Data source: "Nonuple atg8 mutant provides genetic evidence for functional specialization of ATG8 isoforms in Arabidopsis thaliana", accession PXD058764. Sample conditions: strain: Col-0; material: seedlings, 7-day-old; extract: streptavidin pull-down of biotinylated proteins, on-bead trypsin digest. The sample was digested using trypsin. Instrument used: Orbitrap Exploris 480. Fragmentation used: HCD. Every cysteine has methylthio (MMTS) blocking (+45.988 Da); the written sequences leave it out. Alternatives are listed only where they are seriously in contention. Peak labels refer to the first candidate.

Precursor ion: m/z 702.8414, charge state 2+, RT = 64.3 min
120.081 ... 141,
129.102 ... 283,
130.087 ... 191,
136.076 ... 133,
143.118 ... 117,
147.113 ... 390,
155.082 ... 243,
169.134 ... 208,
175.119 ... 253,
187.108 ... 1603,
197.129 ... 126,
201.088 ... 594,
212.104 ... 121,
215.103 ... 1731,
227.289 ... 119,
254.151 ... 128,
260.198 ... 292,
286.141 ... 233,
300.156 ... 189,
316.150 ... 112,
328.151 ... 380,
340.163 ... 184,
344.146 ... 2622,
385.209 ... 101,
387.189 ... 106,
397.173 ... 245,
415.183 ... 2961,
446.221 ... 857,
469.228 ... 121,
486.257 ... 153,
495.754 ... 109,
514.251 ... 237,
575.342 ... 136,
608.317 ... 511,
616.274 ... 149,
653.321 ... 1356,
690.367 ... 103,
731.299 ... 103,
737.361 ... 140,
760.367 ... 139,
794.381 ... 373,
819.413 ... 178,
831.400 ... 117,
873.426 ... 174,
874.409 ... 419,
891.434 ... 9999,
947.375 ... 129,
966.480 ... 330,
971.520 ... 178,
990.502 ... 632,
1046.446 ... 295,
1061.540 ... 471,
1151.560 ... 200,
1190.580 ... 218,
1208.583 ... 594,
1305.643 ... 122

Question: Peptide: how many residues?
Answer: The peptide has 13 residues.

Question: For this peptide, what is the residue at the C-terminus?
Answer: R, arginine.

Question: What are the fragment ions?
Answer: 175.119 y1 +R, 608.317 y5, 737.361 y6 +E, 794.381 y7 +G, 891.434 y8 +P, 446.221 y8(2+), 990.502 y9 +V, 495.754 y9(2+), 1061.540 y10 +A, 1190.580 y11 +E, 215.103 b2 +DV, 344.146 b3 +E, 415.183 b4 +A, 514.251 b5 +V, 873.426 y8-H2O, 874.409 y8-NH3, 397.173 b4-H2O, 187.108 a2, 316.150 a3, 387.189 a4, 486.257 a5, 155.082 internal PG, 169.134 internal VP-CO, 197.129 internal VP, 201.088 internal EA, 254.151 internal VPG, 300.156 internal VEA, 616.274 internal PGEGFQ, 120.081 imm F

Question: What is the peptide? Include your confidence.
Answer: DVEAVPGEGFQTR
How sure: near certain, 99%
Not ruled out: -

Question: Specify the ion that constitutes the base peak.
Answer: m/z 891.434 is labelled y8, which refers to the last 8 residues (PGEGFQTR), charge 1+.

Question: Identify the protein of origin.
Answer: Aquaporin PIP2-1 (PIP2-1, P43286), residues 4 to 16 (shared; other genes: 1).